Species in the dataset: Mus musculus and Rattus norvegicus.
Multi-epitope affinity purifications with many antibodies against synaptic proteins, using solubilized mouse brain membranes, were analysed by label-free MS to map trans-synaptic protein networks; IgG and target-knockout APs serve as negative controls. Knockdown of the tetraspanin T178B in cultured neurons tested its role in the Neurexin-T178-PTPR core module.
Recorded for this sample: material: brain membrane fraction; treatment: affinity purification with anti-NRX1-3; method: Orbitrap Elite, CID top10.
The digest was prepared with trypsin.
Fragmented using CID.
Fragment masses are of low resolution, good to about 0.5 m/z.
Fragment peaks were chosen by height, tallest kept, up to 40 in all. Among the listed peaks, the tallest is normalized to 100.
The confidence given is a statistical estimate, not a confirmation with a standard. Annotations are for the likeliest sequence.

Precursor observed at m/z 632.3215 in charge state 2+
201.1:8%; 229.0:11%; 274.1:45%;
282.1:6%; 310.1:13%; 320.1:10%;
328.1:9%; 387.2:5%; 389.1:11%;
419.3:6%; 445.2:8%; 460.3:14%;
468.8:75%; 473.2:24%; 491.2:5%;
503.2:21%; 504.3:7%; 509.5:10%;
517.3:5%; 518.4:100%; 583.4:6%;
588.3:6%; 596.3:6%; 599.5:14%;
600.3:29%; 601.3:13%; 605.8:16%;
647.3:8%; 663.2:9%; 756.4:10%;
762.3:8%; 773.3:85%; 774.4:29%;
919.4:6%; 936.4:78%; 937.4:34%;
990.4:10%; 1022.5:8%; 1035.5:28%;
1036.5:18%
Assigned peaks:
* 518.4 = y8++
* 773.3 = y6
* 936.4 = y7
* 468.8 = y7++
* 274.1 = y2
* 937.4 = y7 isotope
* 774.4 = y6 isotope
* 600.3 = y5-NH3
* 1035.5 = y8
* 473.2 = b4-H2O
* 503.2 = y4
* 1036.5 = y8 isotope
* 601.3 = y5-NH3 isotope
* 310.1 = b3-H2O
* 229.0 = b2
* 389.1 = y3
* 756.4 = y6-NH3
* 990.4 = b8
* 328.1 = b3
* 201.1 = a2
* 647.3 = b5
* 504.3 = y4 isotope
* 919.4 = y7-NH3
* 491.2 = b4
* 387.2 = y6++
Call: EVVYK(+27.99)NNDVR - high
Error: +2.3 ppm
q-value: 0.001
Stretches of unproven order: E1-V2, V9-R10